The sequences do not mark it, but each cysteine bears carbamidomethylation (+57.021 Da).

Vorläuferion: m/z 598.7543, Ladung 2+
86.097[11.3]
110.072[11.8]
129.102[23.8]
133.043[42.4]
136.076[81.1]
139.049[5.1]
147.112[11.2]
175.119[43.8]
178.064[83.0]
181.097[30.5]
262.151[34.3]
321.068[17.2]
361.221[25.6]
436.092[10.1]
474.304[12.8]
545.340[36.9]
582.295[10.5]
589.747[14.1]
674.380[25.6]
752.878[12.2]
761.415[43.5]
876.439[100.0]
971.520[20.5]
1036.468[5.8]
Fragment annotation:
y1	175.119
y2	262.151
y3	361.221
y4	474.304
y5	545.340
y6	674.380
y7	761.415
y8	876.439
y9	1036.468
b2	321.068
b3	436.092
a1	133.043
precursor-H2O 2+	589.747
imm. L/I	86.097
Ranking:
1. CCDSEALVSR - near certain, 99%
Modifications: only the fixed ones
Mass error: -1.8 ppm
Bonds covered: 9 of 9
Taxon: Pseudomonas putida
Residues whose order the peaks leave open: none

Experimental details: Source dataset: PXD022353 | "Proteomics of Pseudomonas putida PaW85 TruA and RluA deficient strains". This sample is of Pseudomonas putida KT2440 origin. Experimental condition: strain: PaW85 (KT2440 isogenic); material: whole cells; genotype: wild type; medium: M9 glucose + casamino acids; time: mid-log phase. The sample was digested using trypsin. Source instrument: LTQ Orbitrap XL.